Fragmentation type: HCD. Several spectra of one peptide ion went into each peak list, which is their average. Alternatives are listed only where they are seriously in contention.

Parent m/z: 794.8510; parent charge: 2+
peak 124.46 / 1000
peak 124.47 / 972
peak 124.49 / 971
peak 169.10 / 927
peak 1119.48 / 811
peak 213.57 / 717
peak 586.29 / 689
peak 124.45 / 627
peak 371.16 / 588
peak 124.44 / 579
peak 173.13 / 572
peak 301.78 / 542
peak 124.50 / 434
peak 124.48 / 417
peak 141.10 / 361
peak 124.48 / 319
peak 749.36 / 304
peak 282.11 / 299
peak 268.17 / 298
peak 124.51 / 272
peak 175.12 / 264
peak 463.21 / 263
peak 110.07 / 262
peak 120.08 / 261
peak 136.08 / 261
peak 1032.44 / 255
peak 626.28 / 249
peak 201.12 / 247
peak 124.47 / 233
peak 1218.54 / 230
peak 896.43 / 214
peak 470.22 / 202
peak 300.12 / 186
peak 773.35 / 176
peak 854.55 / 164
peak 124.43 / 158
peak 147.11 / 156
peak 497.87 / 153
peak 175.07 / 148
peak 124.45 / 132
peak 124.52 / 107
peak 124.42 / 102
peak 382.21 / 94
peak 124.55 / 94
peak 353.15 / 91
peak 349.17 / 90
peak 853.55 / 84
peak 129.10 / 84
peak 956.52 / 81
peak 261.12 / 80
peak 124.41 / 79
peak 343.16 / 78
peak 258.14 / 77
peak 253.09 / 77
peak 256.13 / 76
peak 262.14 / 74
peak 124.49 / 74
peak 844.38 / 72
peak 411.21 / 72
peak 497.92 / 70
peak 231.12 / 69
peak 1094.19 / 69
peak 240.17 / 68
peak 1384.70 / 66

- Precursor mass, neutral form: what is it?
  A neutral mass of 1587.687 Da follows from (m/z − 1.00728) × 2.

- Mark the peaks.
  147.11 is y1; 262.14 is y2; 349.17 is y3; 463.21 is y4; 626.28 is y5; 773.35 is y6; 844.38 is y7; 1032.44 is y9; 1119.48 is y10; 1218.54 is y11; 300.12 is b3; 371.16 is b4; 470.22 is b5; 129.10 is y1-H2O; 282.11 is b3-H2O; 353.15 is b4-H2O; 175.07 is a2; 343.16 is a4; 256.13 is int SPA; 258.14 is int AVS; 268.17 is int PAV; 120.08 is Imm-F; 136.08 is Imm-Y

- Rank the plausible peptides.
  DSPAVSGMAFYNSDK (99%)